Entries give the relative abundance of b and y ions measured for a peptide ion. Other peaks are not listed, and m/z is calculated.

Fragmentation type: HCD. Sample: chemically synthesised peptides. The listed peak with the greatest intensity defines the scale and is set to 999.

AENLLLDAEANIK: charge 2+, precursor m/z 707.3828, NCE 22
```
peak_mz=147.113 | i=79 | id=y1+,
peak_mz=201.087 | i=132 | id=b2+,
peak_mz=260.197 | i=49 | id=y2+,
peak_mz=315.130 | i=411 | id=b3+,
peak_mz=374.240 | i=90 | id=y3+,
peak_mz=428.214 | i=547 | id=b4+,
peak_mz=445.277 | i=130 | id=y4+,
peak_mz=493.779 | i=9 | id=y9++,
peak_mz=541.298 | i=495 | id=b5+,
peak_mz=550.322 | i=7 | id=y10++,
peak_mz=574.320 | i=118 | id=y5+,
peak_mz=607.343 | i=102 | id=y11++,
peak_mz=645.357 | i=186 | id=y6+,
peak_mz=654.382 | i=205 | id=b6+,
peak_mz=671.864 | i=12 | id=y12++,
peak_mz=760.384 | i=678 | id=y7+,
peak_mz=769.409 | i=56 | id=b7+,
peak_mz=840.446 | i=37 | id=b8+,
peak_mz=873.468 | i=999 | id=y8+,
peak_mz=969.489 | i=34 | id=b9+,
peak_mz=986.552 | i=544 | id=y9+,
peak_mz=1040.526 | i=20 | id=b10+,
peak_mz=1099.636 | i=83 | id=y10+,
peak_mz=1154.569 | i=14 | id=b11+,
peak_mz=1213.679 | i=63 | id=y11+,
peak_mz=1267.653 | i=30 | id=b12+
```

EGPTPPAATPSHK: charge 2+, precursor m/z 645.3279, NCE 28
```
peak_mz=147.113 | i=66 | id=y1+,
peak_mz=187.071 | i=5 | id=b2+,
peak_mz=284.124 | i=23 | id=b3+,
peak_mz=284.172 | i=19 | id=y2+,
peak_mz=371.204 | i=4 | id=y3+,
peak_mz=385.172 | i=144 | id=b4+,
peak_mz=404.719 | i=30 | id=y8++,
peak_mz=453.246 | i=999 | id=y9++,
peak_mz=468.257 | i=134 | id=y4+,
peak_mz=482.225 | i=24 | id=b5+,
peak_mz=503.769 | i=7 | id=y10++,
peak_mz=552.296 | i=96 | id=y11++,
peak_mz=569.304 | i=60 | id=y5+,
peak_mz=572.275 | i=12 | id=b12++,
peak_mz=580.807 | i=46 | id=y12++,
peak_mz=640.341 | i=57 | id=y6+,
peak_mz=650.314 | i=7 | id=b7+,
peak_mz=711.378 | i=40 | id=y7+,
peak_mz=721.352 | i=12 | id=b8+,
peak_mz=808.431 | i=276 | id=y8+,
peak_mz=822.399 | i=28 | id=b9+,
peak_mz=905.484 | i=952 | id=y9+,
peak_mz=1006.532 | i=46 | id=y10+,
peak_mz=1143.543 | i=6 | id=b12+
```

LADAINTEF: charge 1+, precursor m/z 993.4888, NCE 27
```
peak_mz=166.086 | i=6 | id=y1+,
peak_mz=185.128 | i=68 | id=b2+,
peak_mz=295.129 | i=67 | id=y2+,
peak_mz=300.155 | i=383 | id=b3+,
peak_mz=371.193 | i=999 | id=b4+,
peak_mz=396.177 | i=50 | id=y3+,
peak_mz=484.277 | i=340 | id=b5+,
peak_mz=510.219 | i=122 | id=y4+,
peak_mz=598.320 | i=161 | id=b6+,
peak_mz=623.304 | i=40 | id=y5+,
peak_mz=694.341 | i=10 | id=y6+,
peak_mz=699.367 | i=155 | id=b7+,
peak_mz=828.410 | i=105 | id=b8+
```

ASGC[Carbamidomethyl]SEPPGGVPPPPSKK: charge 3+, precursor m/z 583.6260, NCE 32
```
peak_mz=147.113 | i=83 | id=y1+,
peak_mz=159.076 | i=61 | id=b2+,
peak_mz=216.098 | i=32 | id=b3+,
peak_mz=278.676 | i=32 | id=y5++,
peak_mz=327.203 | i=143 | id=y6++,
peak_mz=375.729 | i=999 | id=y7++,
peak_mz=376.129 | i=17 | id=b4+,
peak_mz=459.293 | i=24 | id=y4+,
peak_mz=530.811 | i=32 | id=y11++,
peak_mz=556.345 | i=220 | id=y5+,
peak_mz=579.338 | i=425 | id=y12++,
peak_mz=592.203 | i=49 | id=b6+,
peak_mz=653.398 | i=255 | id=y6+,
peak_mz=687.375 | i=53 | id=y14++,
peak_mz=689.256 | i=32 | id=b7+,
peak_mz=750.451 | i=671 | id=y7+,
peak_mz=767.390 | i=32 | id=y15++,
peak_mz=795.901 | i=68 | id=y16++,
peak_mz=839.417 | i=35 | id=y17++,
peak_mz=900.352 | i=244 | id=b10+,
peak_mz=963.562 | i=18 | id=y10+,
peak_mz=999.420 | i=149 | id=b11+,
peak_mz=1060.615 | i=17 | id=y11+,
peak_mz=1157.668 | i=24 | id=y12+
```

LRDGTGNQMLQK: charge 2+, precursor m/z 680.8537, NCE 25
```
peak_mz=147.113 | i=694 | id=y1+,
peak_mz=270.192 | i=130 | id=b2+,
peak_mz=275.171 | i=337 | id=y2+,
peak_mz=385.219 | i=324 | id=b3+,
peak_mz=388.255 | i=165 | id=y3+,
peak_mz=487.230 | i=321 | id=b9++,
peak_mz=543.772 | i=177 | id=b10++,
peak_mz=607.801 | i=186 | id=b11++,
peak_mz=842.411 | i=362 | id=b8+,
peak_mz=973.452 | i=495 | id=b9+,
peak_mz=976.488 | i=347 | id=y9+,
peak_mz=1086.536 | i=999 | id=b10+,
peak_mz=1091.515 | i=192 | id=y10+,
peak_mz=1214.595 | i=624 | id=b11+
```

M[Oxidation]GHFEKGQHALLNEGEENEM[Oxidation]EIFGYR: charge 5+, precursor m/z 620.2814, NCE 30
```
peak_mz=175.119 | i=113 | id=y1+,
peak_mz=205.064 | i=10 | id=b2+,
peak_mz=271.640 | i=13 | id=y4++,
peak_mz=328.182 | i=7 | id=y5++,
peak_mz=338.182 | i=58 | id=y2+,
peak_mz=342.123 | i=48 | id=b3+,
peak_mz=380.507 | i=32 | id=b10+++,
peak_mz=395.204 | i=383 | id=y3+,
peak_mz=418.201 | i=24 | id=b11+++,
peak_mz=466.221 | i=29 | id=y7++,
peak_mz=489.191 | i=23 | id=b4+,
peak_mz=493.910 | i=59 | id=b13+++,
peak_mz=534.738 | i=43 | id=b9++,
peak_mz=536.924 | i=51 | id=b14+++,
peak_mz=542.272 | i=999 | id=y4+,
peak_mz=555.932 | i=36 | id=b15+++,
peak_mz=570.256 | i=179 | id=b10++,
peak_mz=598.946 | i=14 | id=b16+++,
peak_mz=626.798 | i=310 | id=b11++,
peak_mz=641.960 | i=14 | id=b17+++,
peak_mz=655.356 | i=258 | id=y5+,
peak_mz=683.340 | i=237 | id=b12++,
peak_mz=722.988 | i=53 | id=b19+++,
peak_mz=722.997 | i=53 | id=y18+++,
peak_mz=740.362 | i=234 | id=b13++,
peak_mz=784.399 | i=301 | id=y6+,
peak_mz=804.883 | i=91 | id=b14++,
peak_mz=833.394 | i=102 | id=b15++,
peak_mz=897.915 | i=86 | id=b16++,
peak_mz=931.434 | i=87 | id=y7+,
peak_mz=962.436 | i=74 | id=b17++,
peak_mz=1019.458 | i=40 | id=b18++,
peak_mz=1083.979 | i=14 | id=b19++,
peak_mz=1083.992 | i=14 | id=y18++
```

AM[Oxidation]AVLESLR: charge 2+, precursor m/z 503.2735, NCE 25
```
peak_mz=175.119 | i=24 | id=y1+,
peak_mz=219.080 | i=451 | id=b2+,
peak_mz=288.203 | i=17 | id=y2+,
peak_mz=290.117 | i=314 | id=b3+,
peak_mz=309.184 | i=5 | id=y5++,
peak_mz=358.719 | i=2 | id=y6++,
peak_mz=375.235 | i=85 | id=y3+,
peak_mz=389.185 | i=166 | id=b4+,
peak_mz=394.237 | i=5 | id=y7++,
peak_mz=467.755 | i=155 | id=y8++,
peak_mz=502.269 | i=45 | id=b5+,
peak_mz=504.278 | i=203 | id=y4+,
peak_mz=617.362 | i=584 | id=y5+,
peak_mz=631.312 | i=19 | id=b6+,
peak_mz=716.430 | i=332 | id=y6+,
peak_mz=718.344 | i=2 | id=b7+,
peak_mz=787.467 | i=999 | id=y7+,
peak_mz=934.503 | i=6 | id=y8+
```

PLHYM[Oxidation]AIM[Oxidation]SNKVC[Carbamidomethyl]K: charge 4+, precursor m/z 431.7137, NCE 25
```
peak_mz=136.075 | i=999 | id=Imm-Y,
peak_mz=147.113 | i=97 | id=y1+,
peak_mz=174.605 | i=30 | id=b3++,
peak_mz=211.144 | i=13 | id=b2+,
peak_mz=256.137 | i=47 | id=b4++,
peak_mz=267.657 | i=29 | id=y4++,
peak_mz=307.143 | i=94 | id=y2+,
peak_mz=324.679 | i=19 | id=y5++,
peak_mz=329.655 | i=123 | id=b5++,
peak_mz=332.505 | i=10 | id=y8+++,
peak_mz=348.203 | i=154 | id=b3+,
peak_mz=356.184 | i=15 | id=y9+++,
peak_mz=365.173 | i=75 | id=b6++,
peak_mz=405.196 | i=8 | id=y10+++,
peak_mz=406.212 | i=119 | id=y3+,
peak_mz=421.715 | i=62 | id=b7++,
peak_mz=440.214 | i=10 | id=b11+++,
peak_mz=441.712 | i=115 | id=y7++,
peak_mz=459.551 | i=104 | id=y11+++,
peak_mz=495.233 | i=41 | id=b8++,
peak_mz=498.254 | i=85 | id=y8++,
peak_mz=505.237 | i=86 | id=y12+++,
peak_mz=511.266 | i=50 | id=b4+,
peak_mz=526.581 | i=26 | id=b13+++,
peak_mz=533.773 | i=223 | id=y9++,
peak_mz=534.307 | i=91 | id=y4+,
peak_mz=542.932 | i=281 | id=y13+++,
peak_mz=595.770 | i=26 | id=b10++,
peak_mz=607.291 | i=81 | id=y10++,
peak_mz=648.350 | i=32 | id=y5+,
peak_mz=658.302 | i=22 | id=b5+,
peak_mz=659.818 | i=12 | id=b11++,
peak_mz=688.822 | i=63 | id=y11++,
peak_mz=709.352 | i=22 | id=b12++,
peak_mz=729.339 | i=84 | id=b6+,
peak_mz=842.423 | i=24 | id=b7+,
peak_mz=882.417 | i=31 | id=y7+
```

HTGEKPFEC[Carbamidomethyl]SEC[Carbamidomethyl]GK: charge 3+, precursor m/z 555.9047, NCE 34
```
peak_mz=147.113 | i=568 | id=y1+,
peak_mz=204.134 | i=709 | id=y2+,
peak_mz=239.114 | i=999 | id=b2+,
peak_mz=325.666 | i=131 | id=b6++,
peak_mz=364.165 | i=870 | id=y3+,
peak_mz=399.201 | i=142 | id=b7++,
peak_mz=425.178 | i=190 | id=b4+,
peak_mz=553.273 | i=347 | id=b5+,
peak_mz=557.221 | i=337 | id=y9++,
peak_mz=580.240 | i=260 | id=y5+,
peak_mz=621.268 | i=222 | id=y10++,
peak_mz=651.775 | i=189 | id=b11++,
peak_mz=714.300 | i=399 | id=y12++,
peak_mz=740.270 | i=606 | id=y6+,
peak_mz=764.824 | i=480 | id=y13++,
peak_mz=869.313 | i=450 | id=y7+,
peak_mz=1016.381 | i=163 | id=y8+,
peak_mz=1113.434 | i=598 | id=y9+
```

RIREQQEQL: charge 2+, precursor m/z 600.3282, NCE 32
```
peak_mz=132.102 | i=60 | id=y1+,
peak_mz=260.160 | i=111 | id=y2+,
peak_mz=270.192 | i=52 | id=b2+,
peak_mz=278.172 | i=56 | id=b4++,
peak_mz=342.201 | i=116 | id=b5++,
peak_mz=389.203 | i=60 | id=y3+,
peak_mz=406.230 | i=222 | id=b6++,
peak_mz=426.294 | i=164 | id=b3+,
peak_mz=470.752 | i=999 | id=b7++,
peak_mz=534.781 | i=457 | id=b8++,
peak_mz=555.336 | i=114 | id=b4+,
peak_mz=683.395 | i=66 | id=b5+,
peak_mz=930.464 | i=92 | id=y7+,
peak_mz=1043.548 | i=90 | id=y8+
```